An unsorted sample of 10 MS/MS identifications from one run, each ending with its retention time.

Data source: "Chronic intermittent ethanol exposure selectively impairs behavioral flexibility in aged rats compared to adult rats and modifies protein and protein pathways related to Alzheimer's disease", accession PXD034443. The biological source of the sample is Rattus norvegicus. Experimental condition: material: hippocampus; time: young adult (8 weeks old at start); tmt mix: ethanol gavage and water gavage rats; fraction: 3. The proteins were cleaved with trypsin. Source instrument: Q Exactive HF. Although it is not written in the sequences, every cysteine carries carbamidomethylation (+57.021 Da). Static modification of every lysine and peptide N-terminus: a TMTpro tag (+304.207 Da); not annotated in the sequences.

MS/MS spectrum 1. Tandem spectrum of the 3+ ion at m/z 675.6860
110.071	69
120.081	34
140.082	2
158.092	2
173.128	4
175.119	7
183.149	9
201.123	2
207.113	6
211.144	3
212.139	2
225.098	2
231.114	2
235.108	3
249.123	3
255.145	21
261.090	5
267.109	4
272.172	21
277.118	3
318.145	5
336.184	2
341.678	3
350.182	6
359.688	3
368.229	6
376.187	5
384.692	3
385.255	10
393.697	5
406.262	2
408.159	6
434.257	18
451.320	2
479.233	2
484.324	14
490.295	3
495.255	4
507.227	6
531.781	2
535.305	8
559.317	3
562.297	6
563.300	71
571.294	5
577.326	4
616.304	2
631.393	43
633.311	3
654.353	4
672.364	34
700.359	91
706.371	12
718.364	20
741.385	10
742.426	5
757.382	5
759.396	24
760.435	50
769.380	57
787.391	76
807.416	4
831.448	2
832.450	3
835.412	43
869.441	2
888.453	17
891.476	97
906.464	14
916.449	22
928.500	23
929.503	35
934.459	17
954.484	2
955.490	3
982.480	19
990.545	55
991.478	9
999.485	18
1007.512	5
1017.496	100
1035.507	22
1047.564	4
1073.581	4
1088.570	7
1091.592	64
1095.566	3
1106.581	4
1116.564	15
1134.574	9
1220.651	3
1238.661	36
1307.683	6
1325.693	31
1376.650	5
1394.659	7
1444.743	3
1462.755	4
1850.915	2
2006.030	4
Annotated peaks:
y1 +R: 175.119
y2 +P: 272.172
y3 +L: 385.255
y4 +V: 484.324
y5 +F: 631.393
y6 +E: 760.435
y7 +M: 891.476
y8 +V: 990.545
y9 +T: 1091.592
y10 +F: 1238.661
y11 +S: 1325.693
y12 +H: 1462.755
b1 +E: 434.257
b2 +E: 563.300
b3 +H: 700.359
b4 +S: 787.391
b5 +F: 934.459
b6 +T: 1035.507
b7 +V: 1134.574
b8^2+ +M: 633.311
b9 +E: 1394.659
y1-17: 158.092
y2-17: 255.145
y3-17: 368.229
y6-18: 742.426
y9-18: 1073.581
y10-18: 1220.651
y11-18: 1307.683
y12-18: 1444.743
b3-18^2+: 341.678
b4-18: 769.380
b5-18: 916.449
b6-18: 1017.496
b7-18: 1116.564
b9-18: 1376.650
a1: 406.262
a2: 535.305
a3: 672.364
a4: 759.396
a5: 906.464
a6: 1007.512
a7: 1106.581
internal-TV-28: 173.128
internal-LP-28: 183.149
internal-TV: 201.123
internal-SF-28: 207.113
internal-LP: 211.144
internal-HS: 225.098
internal-FT-18: 231.114
internal-SF: 235.108
internal-FT: 249.123
internal-ME: 261.090
internal-EH: 267.109
internal-EF: 277.118
internal-EFV: 376.187
internal-MEF: 408.159
internal-FTVM: 479.233
internal-VMEF: 507.227
imm H: 110.071
imm F: 120.081
Candidates:
  EEHSFTVMEFVLPR | 99%
Elution time: 92.0 minutes

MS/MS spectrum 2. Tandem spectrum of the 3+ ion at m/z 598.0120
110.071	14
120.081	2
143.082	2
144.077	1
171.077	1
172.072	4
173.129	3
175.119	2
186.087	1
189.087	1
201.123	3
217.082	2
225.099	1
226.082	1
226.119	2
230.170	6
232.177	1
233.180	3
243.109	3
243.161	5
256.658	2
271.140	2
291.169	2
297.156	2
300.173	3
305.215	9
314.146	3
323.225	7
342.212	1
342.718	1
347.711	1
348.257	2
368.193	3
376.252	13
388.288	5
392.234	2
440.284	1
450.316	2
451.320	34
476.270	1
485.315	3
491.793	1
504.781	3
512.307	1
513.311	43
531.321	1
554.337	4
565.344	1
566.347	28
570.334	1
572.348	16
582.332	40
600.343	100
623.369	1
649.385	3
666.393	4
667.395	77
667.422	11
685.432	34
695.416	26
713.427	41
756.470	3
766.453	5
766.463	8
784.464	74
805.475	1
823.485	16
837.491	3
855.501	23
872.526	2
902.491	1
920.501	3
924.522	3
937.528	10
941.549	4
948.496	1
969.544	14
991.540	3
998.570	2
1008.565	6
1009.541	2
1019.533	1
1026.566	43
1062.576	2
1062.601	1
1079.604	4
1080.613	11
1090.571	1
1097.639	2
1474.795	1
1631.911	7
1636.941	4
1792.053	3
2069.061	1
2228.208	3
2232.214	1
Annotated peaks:
y1 +K: 451.320
y2 +D: 566.347
y3 +T: 667.395
y4 +V: 766.463
y5 +G: 823.485
y6 +N: 937.528
y7 +A: 1008.565
y7^2+: 504.781
y8 +A: 1079.604
b1 +A: 376.252
b2 +H: 513.311
b3 +S: 600.343
b4 +I: 713.427
b5 +A: 784.464
b6 +A: 855.501
b7 +N: 969.544
b8 +G: 1026.566
y3-18: 649.385
y5-18: 805.475
y6-17: 920.501
y7-17: 991.540
y8-17: 1062.576
b3-18: 582.332
b4-18: 695.416
b5-18: 766.453
b6-18: 837.491
b7-18^2+: 476.270
b8-17: 1009.541
a1: 348.257
a2: 485.315
a3: 572.348
a4: 685.432
a5: 756.470
a7: 941.549
a8: 998.570
internal-AA: 143.082
internal-NG-28: 144.077
internal-NG: 172.072
internal-SI-28: 173.129
internal-AN: 186.087
internal-TD-28: 189.087
internal-SI: 201.123
internal-TD: 217.082
internal-HS: 225.099
internal-ANG: 243.109
internal-NGV: 271.140
internal-AANG: 314.146
imm H: 110.071
whole tag: 305.215
Candidates:
  AHSIAANGVTDK | 99%
Elution time: 40.7 minutes

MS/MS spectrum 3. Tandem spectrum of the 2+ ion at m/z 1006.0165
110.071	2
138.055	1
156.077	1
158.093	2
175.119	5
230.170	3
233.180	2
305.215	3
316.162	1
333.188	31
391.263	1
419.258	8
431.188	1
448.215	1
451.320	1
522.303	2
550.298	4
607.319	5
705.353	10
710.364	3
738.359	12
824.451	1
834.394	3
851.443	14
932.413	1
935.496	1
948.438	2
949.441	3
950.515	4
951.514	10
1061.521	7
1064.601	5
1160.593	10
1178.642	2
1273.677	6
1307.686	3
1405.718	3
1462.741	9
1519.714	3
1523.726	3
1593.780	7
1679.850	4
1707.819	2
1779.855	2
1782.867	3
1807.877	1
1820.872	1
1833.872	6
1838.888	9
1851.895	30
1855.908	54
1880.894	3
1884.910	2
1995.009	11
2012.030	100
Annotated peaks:
y1 +R: 175.119
y3 +GT: 333.188
y4 +D: 448.215
y7 +GSL: 705.353
y8 +E: 834.394
y9 +N: 948.438
y10 +I: 1061.521
y11 +V: 1160.593
y12 +I: 1273.677
b1 +N: 419.258
b2 +M: 550.298
b3 +G: 607.319
b4 +M: 738.359
b5 +I: 851.443
b6 +V: 950.515
y1-17: 158.093
y3-17: 316.162
y4-17: 431.188
a1: 391.263
a2: 522.303
a4: 710.364
whole tag: 305.215
Candidates:
  NMGMIVINEGSLDGTR | 99%
Elution time: 87.9 minutes

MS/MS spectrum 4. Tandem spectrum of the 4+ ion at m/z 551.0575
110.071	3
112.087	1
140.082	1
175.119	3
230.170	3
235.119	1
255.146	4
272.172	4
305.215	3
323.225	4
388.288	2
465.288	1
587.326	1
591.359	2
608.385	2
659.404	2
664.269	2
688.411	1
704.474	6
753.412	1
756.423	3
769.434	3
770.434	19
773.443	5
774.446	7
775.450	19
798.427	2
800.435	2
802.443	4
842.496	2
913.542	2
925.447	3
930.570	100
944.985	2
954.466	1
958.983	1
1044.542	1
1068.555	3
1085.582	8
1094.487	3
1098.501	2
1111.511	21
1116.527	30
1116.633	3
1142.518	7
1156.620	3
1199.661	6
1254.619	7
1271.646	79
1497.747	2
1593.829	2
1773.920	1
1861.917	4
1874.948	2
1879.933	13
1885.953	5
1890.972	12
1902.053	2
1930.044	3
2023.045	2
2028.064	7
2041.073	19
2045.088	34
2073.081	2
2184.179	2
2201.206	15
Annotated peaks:
y1 +R: 175.119
y2 +P: 272.172
y3 +K: 704.474
y5 +PE: 930.570
y7 +AD: 1116.633
y11: 1593.829
b2 +FR: 608.385
b4 +PH: 842.496
b6 +QD: 1085.582
b7 +A: 1156.620
b8 +D: 1271.646
b10 +PE: 1497.747
b11 +K: 1930.044
y2-17: 255.146
y5-17: 913.542
b2-17: 591.359
b3-17: 688.411
b6-17: 1068.555
b8-17: 1254.619
a11: 1902.053
p: 2201.206
internal-PH: 235.119
internal-PEK: 659.404
internal-PHQDAD: 664.269
imm H: 110.071
imm R-17: 112.087
whole tag: 305.215
Candidates:
  FRPHQDADPEKPR | 99%
Elution time: 31.5 minutes

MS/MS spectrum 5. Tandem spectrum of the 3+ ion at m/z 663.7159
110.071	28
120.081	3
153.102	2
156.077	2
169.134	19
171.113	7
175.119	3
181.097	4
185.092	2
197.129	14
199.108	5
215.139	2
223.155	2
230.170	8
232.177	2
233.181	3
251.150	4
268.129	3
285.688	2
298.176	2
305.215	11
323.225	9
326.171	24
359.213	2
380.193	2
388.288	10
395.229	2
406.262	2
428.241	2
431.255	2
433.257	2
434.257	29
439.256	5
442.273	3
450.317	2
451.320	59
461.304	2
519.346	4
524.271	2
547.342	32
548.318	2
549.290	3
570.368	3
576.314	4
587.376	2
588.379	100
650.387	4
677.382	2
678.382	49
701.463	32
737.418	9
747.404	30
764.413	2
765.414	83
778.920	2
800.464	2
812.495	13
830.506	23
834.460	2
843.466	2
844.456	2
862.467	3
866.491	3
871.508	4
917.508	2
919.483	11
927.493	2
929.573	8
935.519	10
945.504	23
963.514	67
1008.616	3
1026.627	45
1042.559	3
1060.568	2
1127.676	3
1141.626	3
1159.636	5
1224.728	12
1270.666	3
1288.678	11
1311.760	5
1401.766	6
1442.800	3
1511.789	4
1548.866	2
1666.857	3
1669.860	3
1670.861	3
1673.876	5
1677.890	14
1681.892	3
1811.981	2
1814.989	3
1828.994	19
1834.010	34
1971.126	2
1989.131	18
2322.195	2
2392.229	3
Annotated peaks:
y1 +K: 451.320
y2 +H: 588.379
y3 +L: 701.463
y4 +E: 830.506
y5 +V: 929.573
y6 +P: 1026.627
y7 +T: 1127.676
y8 +P: 1224.728
y9 +S: 1311.760
y10 +M: 1442.800
b1 +E: 434.257
b2 +I: 547.342
b3 +M: 678.382
b4 +S: 765.414
b5 +P: 862.467
b6 +T: 963.514
b7 +P: 1060.568
b8 +V: 1159.636
b9 +E: 1288.678
b10 +L: 1401.766
y2-18: 570.368
y4-18: 812.495
y6-18: 1008.616
b4-18: 747.404
b5-18: 844.456
b6-18: 945.504
b7-18: 1042.559
b8-18: 1141.626
b9-18: 1270.666
a1: 406.262
a2: 519.346
a3: 650.387
a4: 737.418
a6: 935.519
p: 1989.131
internal-PV-28: 169.134
internal-PT-28: 171.113
internal-PT-18: 181.097
internal-SP: 185.092
internal-PV: 197.129
internal-PT: 199.108
internal-LH-28: 223.155
internal-LH: 251.150
internal-TPV: 298.176
internal-PVE: 326.171
internal-ELH: 380.193
internal-PTPV: 395.229
internal-PVEL: 439.256
internal-PTPVE: 524.271
internal-PVELH: 576.314
imm H: 110.071
whole tag: 305.215
Candidates:
  EIMSPTPVELHK | 99%
Elution time: 71.2 minutes

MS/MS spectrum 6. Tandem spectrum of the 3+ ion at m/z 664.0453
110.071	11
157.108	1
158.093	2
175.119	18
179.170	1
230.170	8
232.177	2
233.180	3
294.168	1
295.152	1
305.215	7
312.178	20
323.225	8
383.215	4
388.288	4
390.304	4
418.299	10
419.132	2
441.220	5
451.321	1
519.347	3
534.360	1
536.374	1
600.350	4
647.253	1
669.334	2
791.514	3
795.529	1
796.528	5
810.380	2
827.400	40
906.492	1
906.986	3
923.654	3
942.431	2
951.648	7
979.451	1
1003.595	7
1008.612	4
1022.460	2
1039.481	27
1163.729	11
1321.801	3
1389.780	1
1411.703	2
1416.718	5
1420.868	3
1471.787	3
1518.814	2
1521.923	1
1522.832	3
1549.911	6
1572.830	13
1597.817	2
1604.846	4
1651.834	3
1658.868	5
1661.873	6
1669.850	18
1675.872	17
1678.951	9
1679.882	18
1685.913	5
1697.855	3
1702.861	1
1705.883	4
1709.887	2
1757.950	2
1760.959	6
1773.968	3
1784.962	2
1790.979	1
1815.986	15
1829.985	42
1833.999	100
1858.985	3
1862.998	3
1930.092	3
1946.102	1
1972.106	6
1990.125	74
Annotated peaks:
y1 +R: 175.119
y2 +H: 312.178
y3 +E: 441.220
y5 +VE: 669.334
y7 +GT: 827.400
y8 +D: 942.431
y9 +P: 1039.481
y10 +K: 1471.787
y11 +T: 1572.830
b1 +I: 418.299
b2 +T: 519.347
b3 +K: 951.648
b5 +PD: 1163.729
b7 +GT: 1321.801
b8 +V: 1420.868
b9 +E: 1549.911
b10 +E: 1678.951
y1-18: 157.108
y1-17: 158.093
y2-18: 294.168
y2-17: 295.152
y7-17: 810.380
y9-17: 1022.460
a1: 390.304
a3: 923.654
a9: 1521.923
p: 1990.125
imm H: 110.071
whole tag: 305.215
Candidates:
  ITKPDGTVEEHR | 99%
Elution time: 39.5 minutes

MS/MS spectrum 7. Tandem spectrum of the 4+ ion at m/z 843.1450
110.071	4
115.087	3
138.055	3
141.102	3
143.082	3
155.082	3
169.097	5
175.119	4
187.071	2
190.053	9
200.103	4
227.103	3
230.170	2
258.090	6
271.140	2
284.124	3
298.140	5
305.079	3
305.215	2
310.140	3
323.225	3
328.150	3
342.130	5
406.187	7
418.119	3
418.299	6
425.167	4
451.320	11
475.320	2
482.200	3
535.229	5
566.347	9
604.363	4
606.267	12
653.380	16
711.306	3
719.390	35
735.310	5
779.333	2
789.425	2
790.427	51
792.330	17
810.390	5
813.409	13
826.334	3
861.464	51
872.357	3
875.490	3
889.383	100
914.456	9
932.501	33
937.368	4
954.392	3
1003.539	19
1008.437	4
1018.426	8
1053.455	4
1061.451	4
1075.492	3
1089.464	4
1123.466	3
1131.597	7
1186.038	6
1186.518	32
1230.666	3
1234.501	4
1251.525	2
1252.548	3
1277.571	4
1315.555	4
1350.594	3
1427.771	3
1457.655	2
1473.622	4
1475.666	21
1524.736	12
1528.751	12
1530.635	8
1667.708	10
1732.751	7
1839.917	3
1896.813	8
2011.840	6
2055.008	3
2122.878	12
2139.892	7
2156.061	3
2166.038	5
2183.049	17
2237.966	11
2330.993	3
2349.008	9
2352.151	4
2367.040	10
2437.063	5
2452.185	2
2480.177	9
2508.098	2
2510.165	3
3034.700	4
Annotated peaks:
y1 +R: 175.119
y3 +AC: 406.187
y4 +E: 535.229
y5 +A: 606.267
y6 +E: 735.310
y7 +G: 792.330
y8 +P: 889.383
y9 +E: 1018.426
y10 +A: 1089.464
y11 +P: 1186.518
y12 +E: 1315.555
y14 +GT: 1473.622
y16 +HG: 1667.708
y19 +GTA: 1896.813
y20 +D: 2011.840
y21 +Q: 2139.892
y23 +QV: 2367.040
b1 +L: 418.299
b2 +G: 475.320
b3 +E: 604.363
b4 +D: 719.390
b5 +A: 790.427
b6 +A: 861.464
b7 +A: 932.501
b8 +A: 1003.539
b9 +Q: 1131.597
b10 +V: 1230.666
b16: 1839.917
b19 +GGT: 2055.008
b22 +EPA: 2352.151
y8-17: 872.357
y21-17: 2122.878
y21-18^2+: 1061.451
y23-18: 2349.008
b20-18: 2166.038
internal-AA-28: 115.087
internal-PA-28: 141.102
internal-AA: 143.082
internal-PG: 155.082
internal-PA: 169.097
internal-GE: 187.071
internal-AQ: 200.103
internal-EP: 227.103
internal-AAQ: 271.140
internal-EPG: 284.124
internal-EPA: 298.140
internal-TEP-18: 310.140
internal-TEP: 328.150
imm H: 110.071
whole tag: 305.215
Candidates:
  LGEDAAAAQVQDGTAHGGTEPAEPGEAEACR | 99%
Elution time: 54.5 minutes

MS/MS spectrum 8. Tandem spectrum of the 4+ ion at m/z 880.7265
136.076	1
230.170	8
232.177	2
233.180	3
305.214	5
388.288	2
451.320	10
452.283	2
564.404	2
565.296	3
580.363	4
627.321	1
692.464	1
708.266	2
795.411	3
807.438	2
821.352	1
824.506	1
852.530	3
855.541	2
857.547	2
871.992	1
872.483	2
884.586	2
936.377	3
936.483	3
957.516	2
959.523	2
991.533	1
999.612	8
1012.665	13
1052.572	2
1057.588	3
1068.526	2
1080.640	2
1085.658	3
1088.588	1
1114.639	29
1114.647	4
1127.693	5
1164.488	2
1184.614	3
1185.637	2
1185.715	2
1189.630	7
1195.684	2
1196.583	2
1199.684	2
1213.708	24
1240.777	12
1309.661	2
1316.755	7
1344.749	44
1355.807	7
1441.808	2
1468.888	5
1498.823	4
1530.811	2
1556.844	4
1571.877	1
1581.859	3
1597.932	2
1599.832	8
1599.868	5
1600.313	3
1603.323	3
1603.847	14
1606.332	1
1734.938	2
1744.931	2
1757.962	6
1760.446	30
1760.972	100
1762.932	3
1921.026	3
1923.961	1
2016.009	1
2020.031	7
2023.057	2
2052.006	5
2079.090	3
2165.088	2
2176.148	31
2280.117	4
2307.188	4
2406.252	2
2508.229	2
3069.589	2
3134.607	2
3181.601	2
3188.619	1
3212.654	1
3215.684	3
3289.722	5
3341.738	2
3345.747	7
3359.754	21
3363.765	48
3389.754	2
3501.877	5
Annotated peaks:
y1 +K: 451.320
y2 +E: 580.363
y3 +K: 1012.665
y4 +D: 1127.693
y5 +L: 1240.777
y6 +D: 1355.807
y7 +I: 1468.888
y8 +E: 1597.932
y9 +C: 1757.962
y10 +Y: 1921.026
y12 +GT: 2079.090
y13 +P: 2176.148
y14 +M: 2307.188
y15 +V: 2406.252
b1 +F: 452.283
b2 +K: 884.586
b3 +D: 999.612
b4 +D: 1114.639
b5 +V: 1213.708
b6 +M: 1344.749
b7 +P: 1441.808
b8 +G: 1498.823
b9 +T: 1599.868
b10 +Y: 1762.932
b12 +CE: 2052.006
b13 +I: 2165.088
b14 +D: 2280.117
b16 +LD: 2508.229
b18 +KE: 3069.589
y17-18^2+: 1309.661
b9-18: 1581.859
b10-18: 1744.931
a5: 1185.715
a6: 1316.755
a9: 1571.877
a10: 1734.938
p^2+: 1760.446
internal-PGTYCE: 708.266
imm Y: 136.076
whole tag: 305.214
Candidates:
  FKDDVMPGTYCEIDLDKEK | 99%
Elution time: 82.0 minutes

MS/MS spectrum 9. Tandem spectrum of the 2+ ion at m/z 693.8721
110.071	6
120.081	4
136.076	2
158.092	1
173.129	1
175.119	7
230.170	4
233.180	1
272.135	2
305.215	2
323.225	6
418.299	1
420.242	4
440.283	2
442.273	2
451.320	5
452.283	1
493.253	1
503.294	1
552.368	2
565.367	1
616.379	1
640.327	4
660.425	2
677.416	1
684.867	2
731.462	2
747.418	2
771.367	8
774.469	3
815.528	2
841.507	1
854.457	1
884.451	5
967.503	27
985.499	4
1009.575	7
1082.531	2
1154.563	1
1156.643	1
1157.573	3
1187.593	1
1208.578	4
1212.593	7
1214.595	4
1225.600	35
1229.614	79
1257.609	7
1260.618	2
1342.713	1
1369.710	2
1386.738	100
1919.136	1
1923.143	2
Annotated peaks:
y1 +R: 175.119
y4 +TLN: 503.294
y5 +L: 616.379
y6 +M: 747.418
y8 +GY: 967.503
b1 +D: 420.242
b3 +GY: 640.327
b4 +M: 771.367
b5 +L: 884.451
b6 +T: 985.499
y1-17: 158.092
y2-17: 272.135
p-18^2+: 684.867
p: 1386.738
imm Y: 136.076
whole tag: 305.215
Candidates:
  DGYMLTLNR | 99%
Elution time: 71.2 minutes

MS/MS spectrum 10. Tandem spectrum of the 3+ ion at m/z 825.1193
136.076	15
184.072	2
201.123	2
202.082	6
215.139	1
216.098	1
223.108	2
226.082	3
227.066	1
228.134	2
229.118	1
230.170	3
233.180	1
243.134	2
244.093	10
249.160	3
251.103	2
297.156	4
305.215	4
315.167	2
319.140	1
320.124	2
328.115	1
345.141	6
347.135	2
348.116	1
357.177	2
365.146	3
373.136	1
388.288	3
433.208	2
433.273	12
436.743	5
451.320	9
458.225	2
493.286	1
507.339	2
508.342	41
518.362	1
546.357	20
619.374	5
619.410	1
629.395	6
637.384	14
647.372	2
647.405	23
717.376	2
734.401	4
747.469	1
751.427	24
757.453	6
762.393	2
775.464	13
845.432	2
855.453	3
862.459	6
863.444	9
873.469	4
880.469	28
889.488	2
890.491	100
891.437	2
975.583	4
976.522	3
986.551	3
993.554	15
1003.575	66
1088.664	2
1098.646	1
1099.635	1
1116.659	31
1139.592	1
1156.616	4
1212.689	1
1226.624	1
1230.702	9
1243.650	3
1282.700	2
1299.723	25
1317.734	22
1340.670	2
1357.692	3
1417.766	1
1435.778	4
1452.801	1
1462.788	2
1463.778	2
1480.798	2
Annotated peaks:
y1 +K: 451.320
y2 +G: 508.342
y3 +E: 637.384
y4 +N: 751.427
y5 +E: 880.469
y6 +I: 993.554
y7 +Y: 1156.616
y8 +S: 1243.650
y9 +N: 1357.692
b1 +Q: 433.273
b2 +L: 546.357
b3 +T: 647.405
b4 +Q: 775.464
b5 +D: 890.491
b6 +L: 1003.575
b7 +L: 1116.659
b8 +N: 1230.702
b9 +S: 1317.734
b10 +Y: 1480.798
y3-18: 619.374
y4-17: 734.401
y5-18: 862.459
y5-17: 863.444
y6-17: 976.522
y7-17: 1139.592
y8-17: 1226.624
y9-17: 1340.670
b3-18: 629.395
b4-18: 757.453
b5-17: 873.469
b6-17: 986.551
b7-18: 1098.646
b7-17: 1099.635
b8-18: 1212.689
b9-18: 1299.723
b10-18: 1462.788
b10-17: 1463.778
a2: 518.362
a3: 619.410
a4: 747.469
a6: 975.583
a7: 1088.664
a10: 1452.801
internal-NS-18: 184.072
internal-DL-28: 201.123
internal-NS: 202.082
internal-LT: 215.139
internal-QD-28: 216.098
internal-SY-28: 223.108
internal-LN: 228.134
internal-DL: 229.118
internal-IE: 243.134
internal-QD: 244.093
internal-SY: 251.103
internal-LNS-18: 297.156
internal-LNS: 315.167
internal-TQD: 345.141
internal-NSY-18: 347.135
internal-QDL: 357.177
internal-NSY: 365.146
internal-ENE: 373.136
internal-LTQD: 458.225
imm Y: 136.076
whole tag: 305.215
Candidates:
  QLTQDLLNSYIENEGK | 99%
Elution time: 97.1 minutes